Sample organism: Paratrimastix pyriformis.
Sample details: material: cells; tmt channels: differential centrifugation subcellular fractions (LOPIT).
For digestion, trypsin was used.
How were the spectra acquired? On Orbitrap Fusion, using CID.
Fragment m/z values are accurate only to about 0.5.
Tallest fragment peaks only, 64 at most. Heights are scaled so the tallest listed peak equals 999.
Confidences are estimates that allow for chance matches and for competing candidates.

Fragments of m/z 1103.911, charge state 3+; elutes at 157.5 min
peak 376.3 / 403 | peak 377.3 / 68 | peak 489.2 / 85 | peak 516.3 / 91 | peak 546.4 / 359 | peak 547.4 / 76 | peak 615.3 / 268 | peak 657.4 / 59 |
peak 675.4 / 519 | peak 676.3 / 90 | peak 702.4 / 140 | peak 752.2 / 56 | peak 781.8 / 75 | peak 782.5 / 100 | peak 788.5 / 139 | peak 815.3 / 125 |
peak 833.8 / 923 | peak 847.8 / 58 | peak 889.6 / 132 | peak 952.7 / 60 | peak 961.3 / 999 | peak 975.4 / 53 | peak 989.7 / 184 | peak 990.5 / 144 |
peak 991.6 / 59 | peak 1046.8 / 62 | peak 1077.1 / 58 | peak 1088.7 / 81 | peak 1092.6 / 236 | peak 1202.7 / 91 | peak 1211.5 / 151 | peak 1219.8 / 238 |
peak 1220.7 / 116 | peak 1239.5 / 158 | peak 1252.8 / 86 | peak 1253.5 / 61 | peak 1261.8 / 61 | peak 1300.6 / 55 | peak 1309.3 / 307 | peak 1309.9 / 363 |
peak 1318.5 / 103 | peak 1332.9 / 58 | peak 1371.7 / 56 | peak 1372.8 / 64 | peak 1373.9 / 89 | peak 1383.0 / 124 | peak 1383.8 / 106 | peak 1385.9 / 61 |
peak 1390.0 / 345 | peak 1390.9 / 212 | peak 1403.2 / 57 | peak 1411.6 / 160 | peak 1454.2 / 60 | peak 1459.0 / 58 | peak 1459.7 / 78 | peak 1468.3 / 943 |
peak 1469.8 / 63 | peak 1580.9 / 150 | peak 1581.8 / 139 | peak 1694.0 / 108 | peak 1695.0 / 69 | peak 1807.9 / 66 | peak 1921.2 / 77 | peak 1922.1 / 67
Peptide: [TMT6plex]-SGAAVSMPGM[Oxidation]MDTVLNLGLNDTTIEGLK[TMT6plex]
Conf.: 0.55
Close rivals: [TMT6plex]-SGAAVSMPGMM[Oxidation]DTVLNLGLNDTTIEGLK[TMT6plex] (0.40)
Same sequence; the site is what is uncertain.
Organism: Paratrimastix pyriformis | Precursor neutral mass: 3308.711 Da
Peak annotations, assuming the first:
376.3	y1
377.3	y1 iso1
489.2	y2
516.3	b4
546.4	y3
547.4	y3 iso1
615.3	b5
657.4	y4-H2O
675.4	y4
676.3	y4 iso1
702.4	b6
752.2	y12²⁺
781.8	b14-H2O²⁺
788.5	y5
815.3	b7-H2O
847.8	b15²⁺
889.6	y6
961.3	b17²⁺
989.7	b18²⁺
1088.7	y18²⁺ or y8-NH3
1211.5	b22²⁺
1219.8	y9
1220.7	y9 iso1
1239.5	y21²⁺
1252.8	b23-H2O²⁺
1261.8	b23²⁺
1309.3	b24-H2O²⁺
1318.5	b24²⁺
1332.9	y10
1371.7	y11-H2O
1372.8	y11-NH3
1373.9	b25-H2O²⁺
1383.0	b25²⁺
1390.0	y11
1390.9	y11 iso1
1411.6	b26²⁺
1459.0	b27-H2O²⁺
1580.9	b14
1581.8	b14 iso1
1694.0	b15
1695.0	b15 iso1
1807.9	b16
1921.2	b17
1922.1	b17 iso1